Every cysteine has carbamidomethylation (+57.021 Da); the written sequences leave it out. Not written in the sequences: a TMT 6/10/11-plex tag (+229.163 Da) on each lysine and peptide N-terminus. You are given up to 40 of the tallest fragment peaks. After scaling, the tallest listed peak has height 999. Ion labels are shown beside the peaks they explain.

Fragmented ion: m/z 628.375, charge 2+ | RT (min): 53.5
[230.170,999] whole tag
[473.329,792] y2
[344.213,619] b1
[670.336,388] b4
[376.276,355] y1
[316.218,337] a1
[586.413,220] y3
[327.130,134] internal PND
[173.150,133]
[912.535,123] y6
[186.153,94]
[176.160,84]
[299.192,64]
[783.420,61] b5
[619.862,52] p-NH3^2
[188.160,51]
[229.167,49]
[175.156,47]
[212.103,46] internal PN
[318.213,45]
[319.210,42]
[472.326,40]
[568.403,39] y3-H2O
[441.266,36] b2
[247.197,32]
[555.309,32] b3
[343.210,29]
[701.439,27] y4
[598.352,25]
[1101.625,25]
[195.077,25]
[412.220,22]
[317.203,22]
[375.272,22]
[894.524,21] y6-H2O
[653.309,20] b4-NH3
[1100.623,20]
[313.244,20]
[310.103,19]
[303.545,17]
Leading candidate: NPNDLPK
Match probability: 0.99
Modifications: only the fixed ones; Elemental formula: C50[13C]8H96N12[15N]2O16; Explained intensity: 82%; Cleavages seen: 6 of 6; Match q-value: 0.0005; Neutral mass: 1254.735 Da; Order not fixed by the main ion series: none

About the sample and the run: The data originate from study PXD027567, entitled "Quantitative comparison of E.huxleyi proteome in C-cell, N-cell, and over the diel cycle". The biological source of the sample is Emiliania huxleyi. Cleavage enzyme: trypsin. The mass spectrometer used was Q Exactive HF, with HCD as the fragmentation method.